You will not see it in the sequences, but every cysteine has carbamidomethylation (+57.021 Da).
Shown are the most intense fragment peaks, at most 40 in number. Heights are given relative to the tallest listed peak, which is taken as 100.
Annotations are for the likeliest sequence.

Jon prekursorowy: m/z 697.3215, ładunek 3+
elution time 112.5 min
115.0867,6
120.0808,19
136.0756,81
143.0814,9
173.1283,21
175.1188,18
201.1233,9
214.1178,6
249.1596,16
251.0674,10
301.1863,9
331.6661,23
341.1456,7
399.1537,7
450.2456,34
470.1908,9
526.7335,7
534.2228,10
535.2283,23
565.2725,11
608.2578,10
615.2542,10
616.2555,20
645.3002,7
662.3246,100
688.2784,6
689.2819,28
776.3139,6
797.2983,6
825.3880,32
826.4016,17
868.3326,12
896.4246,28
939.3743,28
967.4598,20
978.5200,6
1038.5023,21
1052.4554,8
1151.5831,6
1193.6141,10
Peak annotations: y1 +R = 175.1188, y3 +QF = 450.2456, y4 +D = 565.2725, y5 +P = 662.3246, y5++ = 331.6661, y6 +Y = 825.3880, y7 +A = 896.4246, y8 +A = 967.4598, y9 +A = 1038.5023, y10 +I = 1151.5831, b6 = 797.2983, b7 +A = 868.3326, b8 +A = 939.3743, b9 +I = 1052.4554, y5-NH3 = 645.3002, a2 = 249.1596, AA-CO internal = 115.0867, AA internal = 143.0814, AAA internal = 214.1178, PDQ internal = 341.1456, immonium F = 120.0808, immonium Y = 136.0756
Peptide: LYDEEM[Oxidation]AAIAAAYPDQFR [99%]
Formula: C93H136N22O31S | Intensity explained: 69% | Backbone bonds with an ion: 11 of 17 | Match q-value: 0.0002 | Taxon: Chlorella vulgaris | Precursor neutral mass: 2088.943 Da | Order not fixed by the main ion series: L1-M6, Q16-F17

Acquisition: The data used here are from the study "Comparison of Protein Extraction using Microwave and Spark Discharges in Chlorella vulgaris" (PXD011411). The sample derives from Chlorella vulgaris. The study compares protein extraction from the green alga Chlorella vulgaris by classical microwave treatment and by a self-developed spark discharge (plasma), and looks at protein modifications to judge which method is gentler. Proteins were recovered from the supernatant and the pellet, processed either directly after treatment or after 2 h incubation on ice. Experimental condition: material: whole cells; treatment: spark discharge; extract: pellet; time: directly processed. The enzyme used for digestion was trypsin. Note that the data were acquired on Q Exactive with HCD fragmentation.